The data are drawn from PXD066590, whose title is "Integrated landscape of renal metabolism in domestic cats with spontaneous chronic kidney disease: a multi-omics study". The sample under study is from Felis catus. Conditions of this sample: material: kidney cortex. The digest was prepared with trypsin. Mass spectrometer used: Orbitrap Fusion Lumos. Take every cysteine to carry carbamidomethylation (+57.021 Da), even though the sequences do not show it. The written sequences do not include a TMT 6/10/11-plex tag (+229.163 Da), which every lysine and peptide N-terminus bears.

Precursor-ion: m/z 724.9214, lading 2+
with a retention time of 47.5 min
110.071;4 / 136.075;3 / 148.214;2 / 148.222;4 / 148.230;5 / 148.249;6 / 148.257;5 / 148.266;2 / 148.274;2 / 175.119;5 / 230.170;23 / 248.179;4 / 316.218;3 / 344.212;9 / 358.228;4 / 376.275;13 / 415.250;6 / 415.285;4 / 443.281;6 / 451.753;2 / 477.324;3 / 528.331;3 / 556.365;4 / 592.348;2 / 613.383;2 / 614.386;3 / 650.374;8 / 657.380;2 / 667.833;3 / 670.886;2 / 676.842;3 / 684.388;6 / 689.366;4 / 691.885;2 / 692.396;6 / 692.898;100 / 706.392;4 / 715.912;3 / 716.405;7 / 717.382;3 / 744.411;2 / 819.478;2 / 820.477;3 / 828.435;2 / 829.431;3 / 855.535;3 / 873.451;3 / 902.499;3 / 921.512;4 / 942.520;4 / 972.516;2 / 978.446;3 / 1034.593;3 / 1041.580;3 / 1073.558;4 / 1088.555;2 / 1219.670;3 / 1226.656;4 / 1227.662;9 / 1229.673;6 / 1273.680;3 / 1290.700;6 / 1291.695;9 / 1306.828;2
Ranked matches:
1. NALSEEVTK (0.99)
Modifications: only the fixed ones | Molecular formula: C57[13C]8H111N13[15N]2O21 | Theoretical neutral mass: 1447.8288 Da | Mass error: -0.4 ppm | Share of listed intensity explained: 24% | Bonds covered: 7 of 8 | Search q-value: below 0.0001 | Source protein: Dehydrogenase/reductase 7 (DHRS7, A0ABI7ZCS0) | Location: 244-252 | Organism: Felis catus | Observed mass: 1447.828 Da | Residues the ladder does not order: S4-E5
Marked peaks:
110.071;4 [?] / 136.075;3 [?] / 148.214;2 [?] / 148.222;4 [?] / 148.230;5 [?] / 148.249;6 [?] / 148.257;5 [?] / 148.266;2 [?] / 148.274;2 [?] / 175.119;5 [?] / 230.170;23 [intact tag] / 248.179;4 [?] / 316.218;3 [a1] / 344.212;9 [b1] / 358.228;4 [?] / 376.275;13 [y1] / 415.250;6 [b2] / 415.285;4 [?] / 443.281;6 [?] / 451.753;2 [?] / 477.324;3 [y2] / 528.331;3 [b3] / 556.365;4 [?] / 592.348;2 [?] / 613.383;2 [?] / 614.386;3 [?] / 650.374;8 [?] / 657.380;2 [?] / 667.833;3 [?] / 670.886;2 [?] / 676.842;3 [?] / 684.388;6 [?] / 689.366;4 [?] / 691.885;2 [?] / 692.396;6 [?] / 692.898;100 [?] / 706.392;4 [?] / 715.912;3 [parent-18^2+] / 716.405;7 [parent-17^2+] / 717.382;3 [?] / 744.411;2 [b5] / 819.478;2 [?] / 820.477;3 [?] / 828.435;2 [?] / 829.431;3 [?] / 855.535;3 [?] / 873.451;3 [b6] / 902.499;3 [?] / 921.512;4 [y6] / 942.520;4 [?] / 972.516;2 [b7] / 978.446;3 [?] / 1034.593;3 [y7] / 1041.580;3 [?] / 1073.558;4 [b8] / 1088.555;2 [?] / 1219.670;3 [?] / 1226.656;4 [?] / 1227.662;9 [?] / 1229.673;6 [?] / 1273.680;3 [?] / 1290.700;6 [?] / 1291.695;9 [?] / 1306.828;2 [?]